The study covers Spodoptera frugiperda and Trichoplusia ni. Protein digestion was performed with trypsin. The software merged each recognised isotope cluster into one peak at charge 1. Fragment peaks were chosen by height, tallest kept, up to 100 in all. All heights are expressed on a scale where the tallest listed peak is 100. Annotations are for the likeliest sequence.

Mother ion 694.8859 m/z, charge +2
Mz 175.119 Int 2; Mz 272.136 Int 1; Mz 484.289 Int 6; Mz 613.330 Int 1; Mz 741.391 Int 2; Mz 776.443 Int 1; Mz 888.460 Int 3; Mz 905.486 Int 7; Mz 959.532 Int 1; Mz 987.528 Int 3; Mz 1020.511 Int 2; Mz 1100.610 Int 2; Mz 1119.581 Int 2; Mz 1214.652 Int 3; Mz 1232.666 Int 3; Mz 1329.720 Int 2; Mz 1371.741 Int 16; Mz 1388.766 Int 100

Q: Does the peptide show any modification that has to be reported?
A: None to report.

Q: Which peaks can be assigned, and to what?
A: 175.119 is y1, 272.136 is y2-NH3, 484.289 is b4, 613.330 is b5, 741.391 is b6, 776.443 is y6, 888.460 is b7, 905.486 is y7, 959.532 is a8, 987.528 is b8, 1020.511 is y8, 1100.610 is b9, 1119.581 is y9, 1214.652 is b10, 1232.666 is y10, 1388.766 is p

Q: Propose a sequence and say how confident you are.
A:
- RIVDEQFVLNR: 0.99

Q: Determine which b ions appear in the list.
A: b4, b5, b6, b7, b8, b9 and b10.

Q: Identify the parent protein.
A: Very long-chain specific acyl-CoA dehydrogenase, mitochondrial (LOC113500974, A0A7E5WBC8, Trichoplusia ni), residues 538 to 548.

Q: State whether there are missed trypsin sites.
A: 1 altogether: after R1.